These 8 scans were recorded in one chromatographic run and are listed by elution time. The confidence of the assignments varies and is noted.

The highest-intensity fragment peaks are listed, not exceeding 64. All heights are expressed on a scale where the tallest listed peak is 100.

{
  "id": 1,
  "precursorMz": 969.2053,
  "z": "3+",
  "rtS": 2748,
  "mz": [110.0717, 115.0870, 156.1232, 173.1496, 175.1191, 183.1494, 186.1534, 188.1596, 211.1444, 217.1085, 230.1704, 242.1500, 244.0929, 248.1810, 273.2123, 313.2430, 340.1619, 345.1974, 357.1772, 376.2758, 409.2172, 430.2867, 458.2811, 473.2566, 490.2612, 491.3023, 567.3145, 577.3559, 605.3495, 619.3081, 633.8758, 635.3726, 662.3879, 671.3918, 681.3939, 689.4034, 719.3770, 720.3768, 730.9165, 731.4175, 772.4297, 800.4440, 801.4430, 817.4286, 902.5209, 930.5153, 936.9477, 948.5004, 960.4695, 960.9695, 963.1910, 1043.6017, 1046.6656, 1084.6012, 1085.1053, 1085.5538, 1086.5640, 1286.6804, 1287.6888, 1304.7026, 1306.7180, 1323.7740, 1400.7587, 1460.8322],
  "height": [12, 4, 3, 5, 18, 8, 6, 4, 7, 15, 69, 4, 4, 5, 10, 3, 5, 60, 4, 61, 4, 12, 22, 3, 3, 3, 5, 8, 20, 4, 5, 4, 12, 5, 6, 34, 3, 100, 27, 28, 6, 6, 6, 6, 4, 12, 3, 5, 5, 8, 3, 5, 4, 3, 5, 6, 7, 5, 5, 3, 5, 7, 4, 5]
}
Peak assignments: b4 = 720.3768; intact tag = 230.1704; y1 = 376.2758; b1 = 345.1974; y4 = 689.4034; y9^2 13C = 731.4175; y9^2 = 730.9165; b2 = 458.2811; b3 = 605.3495; a2 = 430.2867; imm H = 110.0717; y8^2 = 662.3879; b6 = 930.5153; a3 = 577.3559; internal PI-CO = 183.1494; y8 = 1323.7740; internal PI = 211.1444; b5 = 817.4286; b9 13C = 1287.6888; b9 = 1286.6804; b7 = 1043.6017; y4-H2O = 671.3918; y9 = 1460.8322; y7^2 = 633.8758; internal PIIQD = 567.3145; a6 = 902.5209; internal GGYK(+229.16) = 635.3726; y5 = 1046.6656; internal IQ = 242.1500; internal QD = 244.0929; internal IQD = 357.1772; y2 = 491.3023
Leading candidate: (+229.16)-DLFDPIIQDRHGGYK(+229.16)PTDK(+229.16) with an M+3 precursor 60%; else (+229.16)-DLFDPIIQ(+0.98)DRHGGYK(+229.16)PTDK(+229.16) with an M+2 precursor 30%

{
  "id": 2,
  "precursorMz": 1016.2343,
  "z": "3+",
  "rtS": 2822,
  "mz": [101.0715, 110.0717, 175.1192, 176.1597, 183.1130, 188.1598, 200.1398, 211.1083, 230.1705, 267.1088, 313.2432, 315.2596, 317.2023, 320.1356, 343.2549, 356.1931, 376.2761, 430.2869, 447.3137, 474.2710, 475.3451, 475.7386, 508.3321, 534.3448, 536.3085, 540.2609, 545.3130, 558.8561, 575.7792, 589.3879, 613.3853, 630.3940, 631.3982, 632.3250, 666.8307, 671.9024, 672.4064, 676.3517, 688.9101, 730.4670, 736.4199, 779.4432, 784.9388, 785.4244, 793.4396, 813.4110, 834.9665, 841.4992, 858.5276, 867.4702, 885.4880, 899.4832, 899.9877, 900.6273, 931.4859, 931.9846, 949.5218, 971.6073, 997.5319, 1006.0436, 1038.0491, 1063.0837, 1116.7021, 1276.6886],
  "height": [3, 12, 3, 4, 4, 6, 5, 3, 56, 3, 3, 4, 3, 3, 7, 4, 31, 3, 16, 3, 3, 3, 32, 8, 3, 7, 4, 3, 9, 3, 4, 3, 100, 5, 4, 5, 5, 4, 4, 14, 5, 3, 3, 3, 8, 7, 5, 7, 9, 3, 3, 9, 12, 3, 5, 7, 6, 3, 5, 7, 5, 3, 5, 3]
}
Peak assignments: y4 = 631.3982; intact tag = 230.1705; b5^2 = 508.3321; y1 = 376.2761; y2 = 447.3137; y5 = 730.4670; y6 = 858.5276; y3 = 534.3448; b10^2 = 793.4396; y6-NH3 = 841.4992; b1 = 343.2549; b12^2 13C = 931.9846; b6 = 1116.7021; b9^2 = 736.4199; b12^2 = 931.4859; b8^2 13C = 672.4064; b8^2 = 671.9024; b14^2 = 1038.0491; y4-H2O = 613.3853; a1 = 315.2596; internal NIQ = 356.1931; b6^2 = 558.8561; b2 = 430.2869; y7 = 971.6073; b4 = 900.6273; imm Q = 101.0715; b10-NH3^2 = 784.9388
Leading candidate: (+229.16)-LSLK(+229.16)DTPEENM(+15.99)EVNIQVPSAK(+229.16) with an M+1 precursor 99%

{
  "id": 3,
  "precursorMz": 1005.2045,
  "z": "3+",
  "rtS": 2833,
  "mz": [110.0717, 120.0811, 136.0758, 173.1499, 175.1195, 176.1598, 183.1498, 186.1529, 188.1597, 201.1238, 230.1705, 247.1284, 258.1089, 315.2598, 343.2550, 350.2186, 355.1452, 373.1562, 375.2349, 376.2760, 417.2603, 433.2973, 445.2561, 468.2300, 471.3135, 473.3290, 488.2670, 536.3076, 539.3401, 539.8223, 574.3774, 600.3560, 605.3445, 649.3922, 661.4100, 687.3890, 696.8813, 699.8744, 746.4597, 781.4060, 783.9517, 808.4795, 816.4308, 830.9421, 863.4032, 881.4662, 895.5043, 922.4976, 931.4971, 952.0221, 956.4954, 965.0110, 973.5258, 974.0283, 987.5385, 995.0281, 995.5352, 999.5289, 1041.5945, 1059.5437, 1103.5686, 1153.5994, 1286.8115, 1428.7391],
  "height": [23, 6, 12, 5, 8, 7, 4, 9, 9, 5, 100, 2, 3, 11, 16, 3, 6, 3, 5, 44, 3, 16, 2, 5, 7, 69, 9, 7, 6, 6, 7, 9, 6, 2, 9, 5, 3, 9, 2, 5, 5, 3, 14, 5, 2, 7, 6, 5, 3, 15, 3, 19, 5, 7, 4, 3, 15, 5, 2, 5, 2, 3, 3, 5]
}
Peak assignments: intact tag = 230.1705; y2 = 473.3290; y1 = 376.2760; b1 = 343.2550; b15^2 13C = 995.5352; b5 = 816.4308; imm Y = 136.0758; a1 = 315.2598; b3 = 600.3560; y4 = 661.4100; b10^2 = 699.8744; y3 = 574.3774; b2 = 471.3135; b13^2 = 881.4662; imm F = 120.0811; y6 = 895.5043; b12^2 = 830.9421; b16^2 = 1059.5437; b11^2 = 781.4060; b4 = 687.3890; internal VT = 201.1238; b15^2 = 995.0281; internal QE = 258.1089; y5 = 808.4795
Leading candidate: (+229.16)-LQESEPIRSEYVTVQESFSTPK(+229.16) with an M+1 precursor 98%

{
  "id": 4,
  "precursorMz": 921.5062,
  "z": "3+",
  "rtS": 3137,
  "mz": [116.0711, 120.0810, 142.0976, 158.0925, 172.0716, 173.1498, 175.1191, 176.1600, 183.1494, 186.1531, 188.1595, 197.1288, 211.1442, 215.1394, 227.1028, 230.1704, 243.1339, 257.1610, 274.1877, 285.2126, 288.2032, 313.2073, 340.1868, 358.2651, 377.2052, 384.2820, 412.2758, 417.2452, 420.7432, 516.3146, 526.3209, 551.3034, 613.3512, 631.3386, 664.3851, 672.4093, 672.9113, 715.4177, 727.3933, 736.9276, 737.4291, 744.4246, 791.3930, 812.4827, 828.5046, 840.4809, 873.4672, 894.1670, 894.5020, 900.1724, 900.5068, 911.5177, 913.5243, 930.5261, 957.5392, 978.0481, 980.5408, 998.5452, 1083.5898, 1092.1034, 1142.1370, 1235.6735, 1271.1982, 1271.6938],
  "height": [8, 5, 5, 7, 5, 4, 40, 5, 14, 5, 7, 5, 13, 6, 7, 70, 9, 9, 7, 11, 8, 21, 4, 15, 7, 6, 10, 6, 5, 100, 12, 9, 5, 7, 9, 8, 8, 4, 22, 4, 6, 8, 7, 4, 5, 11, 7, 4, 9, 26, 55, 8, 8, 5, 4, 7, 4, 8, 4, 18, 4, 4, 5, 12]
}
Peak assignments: y4 = 516.3146; intact tag = 230.1704; parent-CH4SO^3 13C = 900.5068; y1 = 175.1191; parent-CH4SO^3 = 900.1724; y6-NH3 = 727.3933; b3-CH4SO = 526.3209; b6-CH4SO = 840.4809; b2-CH4SO = 412.2758; y13^2 = 894.5020; y2-NH3 = 257.1610; y6 = 744.4246; y9^2 13C = 672.9113; b7-CH4SO = 911.5177; y9^2 = 672.4093; b8-CH4SO = 998.5452; y7 = 873.4672; b1 = 377.2052; y2 = 274.1877; y1-NH3 = 158.0925; y5 = 631.3386; b5 = 791.3930; y15-NH3^2 = 978.0481; y10^2 13C = 737.4291; y3 = 417.2452; b4-CH4SO = 613.3512; y10^2 = 736.9276; internal K(+229.16)EID = 715.4177
Leading candidate: (+229.16)-M(+15.99)VNSNLASVEELK(+229.16)EIDVE(+14.02)VR 90%

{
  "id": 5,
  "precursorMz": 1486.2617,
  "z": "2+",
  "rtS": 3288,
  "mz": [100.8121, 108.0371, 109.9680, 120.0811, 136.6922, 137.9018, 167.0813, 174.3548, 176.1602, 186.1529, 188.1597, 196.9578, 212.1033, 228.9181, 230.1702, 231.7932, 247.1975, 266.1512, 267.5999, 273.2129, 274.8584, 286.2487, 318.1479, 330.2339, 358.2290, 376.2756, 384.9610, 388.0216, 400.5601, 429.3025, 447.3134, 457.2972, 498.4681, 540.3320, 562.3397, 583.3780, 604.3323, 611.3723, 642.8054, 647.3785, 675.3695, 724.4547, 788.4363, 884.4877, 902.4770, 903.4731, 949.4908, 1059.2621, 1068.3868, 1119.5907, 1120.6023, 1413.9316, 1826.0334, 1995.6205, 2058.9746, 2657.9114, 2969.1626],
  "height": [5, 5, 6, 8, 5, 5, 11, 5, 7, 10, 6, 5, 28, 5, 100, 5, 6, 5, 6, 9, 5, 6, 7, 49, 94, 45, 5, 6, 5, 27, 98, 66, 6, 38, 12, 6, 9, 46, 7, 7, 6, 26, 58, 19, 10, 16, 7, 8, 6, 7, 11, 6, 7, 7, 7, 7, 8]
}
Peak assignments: intact tag = 230.1702; y2 = 447.3134; b1 = 358.2290; b2 = 457.2972; y5 = 788.4363; a1 = 330.2339; b4-CH4SO = 611.3723; y1 = 376.2756; b3-CH4SO = 540.3320; internal PN = 212.1033; a2 = 429.3025; b5-CH4SO = 724.4547; b6-CH4SO = 884.4877; y3 = 562.3397; y8 13C = 1120.6023; b3 = 604.3323; imm F = 120.0811; y8 = 1119.5907; a4 = 647.3785; internal VM(+15.99)A = 318.1479; b4 = 675.3695
Leading candidate: (+229.16)-QVM(+15.99)ALC(+57.02)TYPNLLNSPSFPEDAK(+229.16) with an M+2 precursor 55%; else (+229.16)-QVM(+15.99)ALC(+57.02)TYPN(+0.98)LLNSPSFPEDAK(+229.16) with an M+1 precursor 20%; else (+229.16)-QVM(+15.99)ALC(+57.02)TYPNLLN(+0.98)SPSFPEDAK(+229.16) with an M+1 precursor 15%

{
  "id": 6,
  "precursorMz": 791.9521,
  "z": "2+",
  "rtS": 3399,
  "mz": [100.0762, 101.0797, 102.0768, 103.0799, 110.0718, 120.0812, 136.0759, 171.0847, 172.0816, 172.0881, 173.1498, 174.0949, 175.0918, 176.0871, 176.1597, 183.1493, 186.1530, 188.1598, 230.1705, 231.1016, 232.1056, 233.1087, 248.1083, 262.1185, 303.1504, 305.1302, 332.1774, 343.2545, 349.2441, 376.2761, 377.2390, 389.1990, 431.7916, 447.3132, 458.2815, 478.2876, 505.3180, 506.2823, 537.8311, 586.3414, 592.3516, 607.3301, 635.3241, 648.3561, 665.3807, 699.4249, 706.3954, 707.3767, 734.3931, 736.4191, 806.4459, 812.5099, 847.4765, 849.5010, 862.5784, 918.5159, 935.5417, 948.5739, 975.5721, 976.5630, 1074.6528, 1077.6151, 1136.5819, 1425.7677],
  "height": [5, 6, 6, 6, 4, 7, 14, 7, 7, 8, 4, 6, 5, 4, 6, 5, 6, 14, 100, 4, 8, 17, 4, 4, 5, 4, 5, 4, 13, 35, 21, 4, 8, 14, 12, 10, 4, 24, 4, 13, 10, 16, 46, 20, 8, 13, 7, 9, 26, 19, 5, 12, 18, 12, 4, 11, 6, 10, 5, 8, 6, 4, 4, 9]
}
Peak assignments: intact tag = 230.1705; b3 = 635.3241; y1 = 376.2761; b4 = 734.3931; b2 = 506.2823; b1 = 377.2390; y3-NH3 = 648.3561; y4 = 736.4191; b5 = 847.4765; a3 = 607.3301; y2 = 447.3132; a1 = 349.2441; y5 = 849.5010; b6 = 918.5159; a2 = 478.2876; y6 = 948.5739; y3 = 665.3807; imm F = 120.0812; a4 = 706.3954; y7 = 1077.6151; b7 = 1136.5819
Leading candidate: (+229.16)-FEEVLAW(+31.99)AK(+229.16) 90%

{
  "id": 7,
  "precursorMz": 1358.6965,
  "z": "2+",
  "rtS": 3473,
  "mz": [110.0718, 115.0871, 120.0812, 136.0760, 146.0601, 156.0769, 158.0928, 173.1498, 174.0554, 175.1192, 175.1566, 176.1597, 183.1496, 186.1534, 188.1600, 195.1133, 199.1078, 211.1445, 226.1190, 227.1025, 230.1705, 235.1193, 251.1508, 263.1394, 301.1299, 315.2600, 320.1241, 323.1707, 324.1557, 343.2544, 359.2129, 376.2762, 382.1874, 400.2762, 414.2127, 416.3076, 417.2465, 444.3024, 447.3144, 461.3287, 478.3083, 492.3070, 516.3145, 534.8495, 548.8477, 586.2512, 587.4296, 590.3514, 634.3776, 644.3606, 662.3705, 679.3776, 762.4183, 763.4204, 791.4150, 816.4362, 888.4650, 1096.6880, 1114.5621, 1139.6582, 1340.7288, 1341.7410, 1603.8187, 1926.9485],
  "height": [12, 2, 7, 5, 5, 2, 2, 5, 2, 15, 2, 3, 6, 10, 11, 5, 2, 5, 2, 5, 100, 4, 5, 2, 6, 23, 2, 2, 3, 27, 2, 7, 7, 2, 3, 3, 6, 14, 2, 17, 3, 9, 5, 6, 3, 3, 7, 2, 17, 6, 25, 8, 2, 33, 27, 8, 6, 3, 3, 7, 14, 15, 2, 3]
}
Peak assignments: intact tag = 230.1705; a4 = 763.4204; b1 = 343.2544; b4 = 791.4150; b3 = 662.3705; a1 = 315.2600; a3 = 634.3776; y1 = 175.1192; y12 13C = 1341.7410; b2 = 444.3024; y12 = 1340.7288; imm H = 110.0718; y5 = 679.3776; y6 = 816.4362; imm F = 120.0812; y9 = 1139.6582; y3 = 417.2465; b3-H2O = 644.3606; internal PI-CO = 183.1496; b5 = 888.4650; internal HY = 301.1299; internal PI = 211.1445; internal PP = 195.1133; imm Y = 136.0760; y4 = 516.3145; internal EP = 227.1025; internal LH = 251.1508; b7 = 1114.5621; internal PPEFD = 586.2512; internal EPP = 324.1557; internal LHY = 414.2127; a2 = 416.3076; internal TW(+31.99) = 320.1241; y1-NH3 = 158.0928; internal YV = 263.1394; internal EP-CO = 199.1078
Leading candidate: (+229.16)-LTW(+31.99)EPPEFDGGSPILHYVLER 90%

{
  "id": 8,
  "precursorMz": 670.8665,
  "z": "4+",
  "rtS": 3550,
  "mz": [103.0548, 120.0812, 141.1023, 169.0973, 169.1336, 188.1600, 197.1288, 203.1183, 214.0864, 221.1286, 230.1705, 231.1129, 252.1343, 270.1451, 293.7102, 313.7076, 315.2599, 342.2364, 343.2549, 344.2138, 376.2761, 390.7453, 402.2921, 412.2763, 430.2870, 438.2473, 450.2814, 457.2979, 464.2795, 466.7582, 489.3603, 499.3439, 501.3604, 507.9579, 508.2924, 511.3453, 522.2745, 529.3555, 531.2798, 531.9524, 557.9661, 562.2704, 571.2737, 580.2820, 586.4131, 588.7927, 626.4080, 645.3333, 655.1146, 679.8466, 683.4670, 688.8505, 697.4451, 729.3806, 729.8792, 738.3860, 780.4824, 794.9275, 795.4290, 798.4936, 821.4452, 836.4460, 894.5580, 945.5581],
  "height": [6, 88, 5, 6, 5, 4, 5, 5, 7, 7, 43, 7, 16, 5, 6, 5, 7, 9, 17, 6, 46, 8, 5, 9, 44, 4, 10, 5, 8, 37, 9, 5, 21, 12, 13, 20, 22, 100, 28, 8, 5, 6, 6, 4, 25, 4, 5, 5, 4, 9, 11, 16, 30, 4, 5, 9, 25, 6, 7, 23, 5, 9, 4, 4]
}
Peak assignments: b3 = 529.3555; imm F = 120.0812; y1 = 376.2761; b2 = 430.2870; intact tag = 230.1705; b5 = 697.4451; y8^2 = 531.2798; b6-H2O = 780.4824; y3 = 586.4131; b6 = 798.4936; y8-H2O^2 = 522.2745; a3 = 501.3604; b3-H2O = 511.3453; b1 = 343.2549; y11^2 = 688.8505; internal PGP = 252.1343; y4 = 683.4670; y4^2 = 342.2364; y12^2 = 738.3860; y11-H2O^2 = 679.8466; b2-H2O = 412.2763; y2 = 489.3603; a1 = 315.2599; y13^2 13C = 795.4290; y13^2 = 794.9275; internal PA = 169.0973; y3^2 = 293.7102; internal VP-CO = 169.1336; internal PAT = 270.1451; y12-NH3^2 = 729.8792; internal PA-CO = 141.1023; internal VP = 197.1288; b4 = 626.4080; y10^2 = 645.3333; a2 = 402.2921; y12-H2O^2 = 729.3806; y9-NH3^2 = 580.2820; y9^2 = 588.7927; b7 = 945.5581; y7 = 894.5580
Leading candidate: (+229.16)-LSVPATFM(+15.99)LVSLDEGPGPPIK(+229.16), carrying a potassium ion in place of a proton (+37.956 Da) at an undetermined site 75%; else (+229.16)-LSVPATFMLVSLDEGP(+15.99)GPPIK(+229.16) and a potassium ion in place of a proton (+37.956 Da), position not fixed by the fragments 15%

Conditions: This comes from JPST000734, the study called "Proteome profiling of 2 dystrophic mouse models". The sample analysed here came from Mus musculus. The sample: strain: C57BL/6 background; material: tibialis anterior muscle; health: mixed: healthy and Duchenne muscular dystrophy models; time: 80 weeks of age; multiplexed genotypes: wild type, mdx, mdx52 (3 mice each); fraction: IEF fraction 47. The proteins were cleaved with trypsin. Instrument and fragmentation method: Q Exactive, HCD.